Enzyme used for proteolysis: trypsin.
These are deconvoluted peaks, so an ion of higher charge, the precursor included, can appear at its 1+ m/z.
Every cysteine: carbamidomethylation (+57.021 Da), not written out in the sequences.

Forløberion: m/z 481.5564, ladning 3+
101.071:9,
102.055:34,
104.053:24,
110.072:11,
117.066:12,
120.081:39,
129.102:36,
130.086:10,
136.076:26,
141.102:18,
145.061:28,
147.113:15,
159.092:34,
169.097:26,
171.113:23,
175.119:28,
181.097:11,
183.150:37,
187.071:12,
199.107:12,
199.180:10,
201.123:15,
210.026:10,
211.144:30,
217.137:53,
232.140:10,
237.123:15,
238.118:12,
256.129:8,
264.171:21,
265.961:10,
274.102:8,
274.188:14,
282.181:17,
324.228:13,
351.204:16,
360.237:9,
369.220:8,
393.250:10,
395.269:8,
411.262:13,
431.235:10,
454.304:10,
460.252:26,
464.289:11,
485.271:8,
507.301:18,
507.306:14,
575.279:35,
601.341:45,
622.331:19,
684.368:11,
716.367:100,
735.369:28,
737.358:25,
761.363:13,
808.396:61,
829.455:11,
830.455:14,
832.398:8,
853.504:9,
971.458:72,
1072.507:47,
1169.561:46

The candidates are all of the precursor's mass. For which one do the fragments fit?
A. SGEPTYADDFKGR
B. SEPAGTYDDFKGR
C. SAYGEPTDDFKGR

Final answer: A, SGEPTYADDFKGR.

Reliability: 0.99
Peak identities: 971.458 [y8]; 808.396 [y7]; 1072.507 [y9]; 1169.561 [y10]; 120.081 [Imm-F]; 102.055 [Imm-E]; 175.119 [y1]; 145.061 [b2]; 136.076 [Imm-Y]; 737.358 [y6]; 622.331 [y5]; 507.306 [y4]; 117.066 [a2]; 232.140 [y2]; 360.237 [y3]; 274.102 [b3]